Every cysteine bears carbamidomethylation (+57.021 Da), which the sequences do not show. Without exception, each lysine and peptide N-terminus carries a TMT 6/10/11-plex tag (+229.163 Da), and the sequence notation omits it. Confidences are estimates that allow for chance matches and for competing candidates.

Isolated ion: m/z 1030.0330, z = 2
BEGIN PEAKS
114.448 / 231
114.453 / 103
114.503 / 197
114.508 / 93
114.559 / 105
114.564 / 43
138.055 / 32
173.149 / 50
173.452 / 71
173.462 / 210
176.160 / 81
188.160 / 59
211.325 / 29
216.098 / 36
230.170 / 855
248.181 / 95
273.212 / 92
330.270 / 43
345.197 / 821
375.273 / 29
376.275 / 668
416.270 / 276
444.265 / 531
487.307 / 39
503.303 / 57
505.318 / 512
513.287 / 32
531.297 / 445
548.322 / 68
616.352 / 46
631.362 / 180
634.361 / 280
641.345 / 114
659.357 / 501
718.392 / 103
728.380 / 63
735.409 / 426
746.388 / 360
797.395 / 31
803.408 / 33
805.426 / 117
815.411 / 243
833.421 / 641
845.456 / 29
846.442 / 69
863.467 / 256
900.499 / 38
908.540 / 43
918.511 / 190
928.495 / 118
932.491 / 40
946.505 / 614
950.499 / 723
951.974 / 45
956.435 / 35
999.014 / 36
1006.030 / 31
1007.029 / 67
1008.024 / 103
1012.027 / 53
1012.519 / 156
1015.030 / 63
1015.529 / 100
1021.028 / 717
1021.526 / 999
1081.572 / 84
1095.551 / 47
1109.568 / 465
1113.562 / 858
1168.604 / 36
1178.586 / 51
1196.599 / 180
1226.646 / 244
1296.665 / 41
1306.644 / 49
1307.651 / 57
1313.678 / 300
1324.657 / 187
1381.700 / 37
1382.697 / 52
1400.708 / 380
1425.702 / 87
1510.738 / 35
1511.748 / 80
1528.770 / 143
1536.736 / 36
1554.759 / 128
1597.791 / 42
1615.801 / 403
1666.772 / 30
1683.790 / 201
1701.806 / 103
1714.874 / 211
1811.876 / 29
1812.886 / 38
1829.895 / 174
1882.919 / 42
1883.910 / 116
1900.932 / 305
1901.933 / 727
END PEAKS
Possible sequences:
1. DVSQSSIYSQTEEK, 99%
Calculated mass: 2058.0523 Da
Explained intensity: 79%
Bonds covered: 13 of 13
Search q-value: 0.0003
Protein match: Semenogelin-1 (SEMG1, P04279)
Precursor neutral mass: 2058.051 Da
Order not shown by the fragments: none
Assigned peaks: 216.098 (internal SQ); 230.170 (tag ion); 345.197 (b1); 376.275 (y1); 416.270 (a2); 444.265 (b2); 487.307 (y2-H2O); 503.303 (a3); 505.318 (y2); 513.287 (b3-H2O); 531.297 (b3); 616.352 (y3-H2O); 631.362 (a4); 634.361 (y3); 641.345 (b4-H2O); 659.357 (b4); 718.392 (a5); 728.380 (b5-H2O); 735.409 (y4); 746.388 (b5); 805.426 (a6); 815.411 (b6-H2O); 833.421 (b6); 845.456 (y5-H2O); 846.442 (y5-NH3); 863.467 (y5); 918.511 (a7); 928.495 (b7-H2O); 932.491 (y6-H2O); 946.505 (b7); 950.499 (y6); 1021.028 (precursor-H2O^2+); 1021.526 (precursor-NH3^2+); 1081.572 (a8); 1095.551 (y7-H2O); 1109.568 (b8); 1113.562 (y7); 1168.604 (a9); 1178.586 (b9-H2O); 1196.599 (b9); 1226.646 (y8); 1296.665 (a10); 1306.644 (b10-H2O); 1307.651 (b10-H2O isotope); 1313.678 (y9); 1324.657 (b10); 1382.697 (y10-H2O); 1400.708 (y10); 1425.702 (b11); 1511.748 (y11-NH3); 1528.770 (y11); 1536.736 (b12-H2O); 1554.759 (b12); 1597.791 (y12-H2O); 1615.801 (y12); 1666.772 (b13-NH3); 1683.790 (b13); 1714.874 (y13)

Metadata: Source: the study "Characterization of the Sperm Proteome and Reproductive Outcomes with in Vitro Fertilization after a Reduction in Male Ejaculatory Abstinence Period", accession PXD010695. The sample is from Homo sapiens. Cleavage enzyme: trypsin. Instrument: Orbitrap Fusion; fragmentation: HCD.